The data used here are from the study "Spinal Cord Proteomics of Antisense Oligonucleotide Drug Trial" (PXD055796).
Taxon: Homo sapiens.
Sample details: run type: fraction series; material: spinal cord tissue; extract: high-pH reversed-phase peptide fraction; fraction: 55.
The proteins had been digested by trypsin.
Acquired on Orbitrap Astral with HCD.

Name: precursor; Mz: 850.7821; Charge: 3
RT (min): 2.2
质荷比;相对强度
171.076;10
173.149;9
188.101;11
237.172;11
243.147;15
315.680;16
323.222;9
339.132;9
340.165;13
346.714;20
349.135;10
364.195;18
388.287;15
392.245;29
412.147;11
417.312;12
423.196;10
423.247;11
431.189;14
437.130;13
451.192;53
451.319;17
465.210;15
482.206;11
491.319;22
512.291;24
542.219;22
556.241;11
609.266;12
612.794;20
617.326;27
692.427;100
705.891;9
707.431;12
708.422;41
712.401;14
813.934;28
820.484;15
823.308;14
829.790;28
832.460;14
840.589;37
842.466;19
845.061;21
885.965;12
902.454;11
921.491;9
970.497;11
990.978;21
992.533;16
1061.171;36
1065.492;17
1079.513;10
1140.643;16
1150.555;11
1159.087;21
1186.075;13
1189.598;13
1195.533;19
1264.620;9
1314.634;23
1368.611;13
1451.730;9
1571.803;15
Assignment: [TMTpro]-SVAGK[TMTpro]EDN[Deamidated]TDTDQEK[TMTpro] [about even]
Precursor neutral mass: 2549.324 Da
Interpreted peaks: y1 = 451.319, y3 = 708.422, b1 = 392.245, b2 = 491.319, b8(2+) = 705.891, b10(2+) = 813.934